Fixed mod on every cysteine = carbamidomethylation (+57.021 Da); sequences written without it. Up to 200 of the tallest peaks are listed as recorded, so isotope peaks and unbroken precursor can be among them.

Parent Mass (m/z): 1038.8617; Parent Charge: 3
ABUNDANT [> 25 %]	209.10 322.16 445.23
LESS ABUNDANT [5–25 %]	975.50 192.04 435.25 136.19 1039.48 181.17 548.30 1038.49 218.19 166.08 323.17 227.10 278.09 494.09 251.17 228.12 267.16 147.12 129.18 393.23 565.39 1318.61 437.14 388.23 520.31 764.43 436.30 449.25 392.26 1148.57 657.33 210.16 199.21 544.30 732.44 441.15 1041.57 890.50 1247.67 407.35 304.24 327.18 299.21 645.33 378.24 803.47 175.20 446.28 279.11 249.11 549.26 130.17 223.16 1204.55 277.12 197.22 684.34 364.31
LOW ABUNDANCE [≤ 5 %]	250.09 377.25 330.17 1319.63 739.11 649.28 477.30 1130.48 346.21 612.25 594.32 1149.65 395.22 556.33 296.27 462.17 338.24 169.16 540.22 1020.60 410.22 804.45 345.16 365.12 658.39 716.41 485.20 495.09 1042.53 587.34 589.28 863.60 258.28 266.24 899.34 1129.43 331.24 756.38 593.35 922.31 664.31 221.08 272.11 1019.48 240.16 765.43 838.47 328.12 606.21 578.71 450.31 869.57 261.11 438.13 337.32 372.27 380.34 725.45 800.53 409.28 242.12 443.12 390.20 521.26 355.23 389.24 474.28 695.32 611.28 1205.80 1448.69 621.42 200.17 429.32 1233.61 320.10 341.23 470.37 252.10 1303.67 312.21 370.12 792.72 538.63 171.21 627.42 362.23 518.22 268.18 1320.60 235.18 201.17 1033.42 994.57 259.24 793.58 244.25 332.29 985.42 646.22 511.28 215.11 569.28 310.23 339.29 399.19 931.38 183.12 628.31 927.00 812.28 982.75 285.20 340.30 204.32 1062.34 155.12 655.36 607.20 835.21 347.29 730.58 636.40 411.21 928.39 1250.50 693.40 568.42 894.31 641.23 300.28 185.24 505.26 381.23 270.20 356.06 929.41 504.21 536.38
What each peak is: 136.19: immonium Y, 147.12: y1, 166.08: y3²⁺, 181.17: a2, 192.04: b2-NH3, 209.10: b2, 218.19: y2 or b4²⁺, 322.16: b3, 388.23: y4, 435.25: b4, 436.30: b4 M+1, 445.23: y5, 446.28: y5 M+1, 544.30: y6, 548.30: b5, 549.26: b5 M+1, 645.33: y7, 646.22: y7 M+1, 732.44: y8, 764.43: b7, 765.43: b7 M+1, 803.47: y9, 890.50: y10, 975.50: b17-NH3²⁺ or b17-H2O²⁺, 1019.48: y11, 1041.57: b9, 1042.53: b9 M+1, 1148.57: y12, 1149.65: y12 M+1, 1204.55: b10, 1247.67: y13, 1303.67: b11
Match: AHLLLTDYNYVVQHEAVEESASTVGGLAK (very high, 99%)
PTMs: none; Chemical formula: C138H216N36O46; Theoretical neutral mass: 3113.5669 Da; Mass error: -1.2 ppm; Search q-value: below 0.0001; Protein: Transmembrane protein 39A (TMEM39A, Q9NV64); Residues: 208-236; Observed mass: 3113.563 Da; Order not fixed by the main ion series: A1-H2, T6-D7, Y8-N9, V12-A16, L27-A28

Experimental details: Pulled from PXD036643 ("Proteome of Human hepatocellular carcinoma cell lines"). The sample derives from Homo sapiens. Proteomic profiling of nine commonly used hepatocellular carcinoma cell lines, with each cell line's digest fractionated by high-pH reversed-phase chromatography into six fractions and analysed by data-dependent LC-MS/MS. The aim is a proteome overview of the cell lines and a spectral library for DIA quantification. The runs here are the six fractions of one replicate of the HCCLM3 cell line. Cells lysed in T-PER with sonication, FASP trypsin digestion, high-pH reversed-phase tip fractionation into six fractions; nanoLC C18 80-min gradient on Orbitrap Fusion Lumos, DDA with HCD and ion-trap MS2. Sample conditions: run type: fraction series; strain: HCCLM3; material: cultured cells; health: hepatocellular carcinoma; medium: DMEM with 10% fetal bovine serum; extract: whole-cell lysate tryptic peptides, high-pH reversed-phase fractionated; fraction: 5. Cleaved with trypsin. Note that fragmentation was by HCD. Low-resolution MS/MS; allow 0.5 m/z on fragment masses.